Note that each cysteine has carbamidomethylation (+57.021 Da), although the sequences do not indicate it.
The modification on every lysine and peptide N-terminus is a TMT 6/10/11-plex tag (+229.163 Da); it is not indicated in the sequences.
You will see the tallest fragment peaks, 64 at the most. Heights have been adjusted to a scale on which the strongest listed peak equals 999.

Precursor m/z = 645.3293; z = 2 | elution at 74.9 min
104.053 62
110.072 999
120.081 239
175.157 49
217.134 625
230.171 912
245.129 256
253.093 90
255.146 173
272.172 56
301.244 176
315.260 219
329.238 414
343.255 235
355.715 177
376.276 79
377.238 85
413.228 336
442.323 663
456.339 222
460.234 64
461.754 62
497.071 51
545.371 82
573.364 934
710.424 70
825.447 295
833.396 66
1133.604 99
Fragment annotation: {"b1": 329.24, "b2": 442.32, "b3": 573.36, "b4": 710.42, "b4(2+)": 355.72, "b5": 825.45, "b5(2+)": 413.23, "b6(2+)": 461.75, "a1": 301.24, "a3": 545.37, "int(PF-CO)": 217.13, "int(PF)": 245.13, "int(HD)": 253.09, "imm. M": 104.05, "imm. H": 110.07, "imm. F": 120.08, "tag ion": 230.17}
Peptide: VIMHDPFAM
Confidence: 98%
Runners-up: n/a
Mods: only the fixed ones
Elemental formula: C56[13C]4H93N12[15N]O14S2
Mass error: -5.5 ppm
Explained intensity: 82%
Cleavages seen: 6 of 8
Cleavage: one end was not made by the enzyme
Order not shown by the fragments: F7-M9

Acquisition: Taxonomy: Danio rerio. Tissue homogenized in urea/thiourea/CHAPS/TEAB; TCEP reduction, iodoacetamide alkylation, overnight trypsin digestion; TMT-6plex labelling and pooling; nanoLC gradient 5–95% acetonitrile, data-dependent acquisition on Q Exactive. Peptides were produced with trypsin as the protease. Tandem mass spectra were obtained on Q Exactive.